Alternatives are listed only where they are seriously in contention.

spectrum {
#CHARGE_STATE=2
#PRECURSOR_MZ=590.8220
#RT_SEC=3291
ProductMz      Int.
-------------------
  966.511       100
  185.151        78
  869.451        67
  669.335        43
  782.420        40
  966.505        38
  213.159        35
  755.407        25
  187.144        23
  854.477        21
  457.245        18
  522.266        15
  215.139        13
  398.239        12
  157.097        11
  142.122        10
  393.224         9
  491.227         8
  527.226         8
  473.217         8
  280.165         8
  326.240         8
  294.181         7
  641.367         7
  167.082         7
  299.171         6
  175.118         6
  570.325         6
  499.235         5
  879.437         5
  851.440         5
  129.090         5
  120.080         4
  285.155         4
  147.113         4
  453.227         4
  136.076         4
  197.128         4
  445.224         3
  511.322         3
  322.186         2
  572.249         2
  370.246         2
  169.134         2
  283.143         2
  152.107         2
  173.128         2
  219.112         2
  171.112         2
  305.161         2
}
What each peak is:
175.12,y1+ +R
322.19,y2+ +F
393.22,y3+ +A
522.27,y4+ +E
669.34,y5+ +F
782.42,y6+ +L
869.45,y7+ +S
966.51,y8+ +P
215.14,b2+ +IT
305.16,y2-NH3+
851.44,y7-H2O+
197.13,b2-H2O+
294.18,b3-H2O+
641.37,b6-H2O+
187.14,a2+
219.11,internal AF
120.08,imm(F)
Peptide call: ITPSLFEAFR (prob. 0.99)
Theoretical neutral mass: 1179.6288 Da
Error: +0.5 ppm
Observed mass: 1179.629 Da
Cleavage: one end was not made by the enzyme

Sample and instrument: Peptides were generated by digestion with trypsin.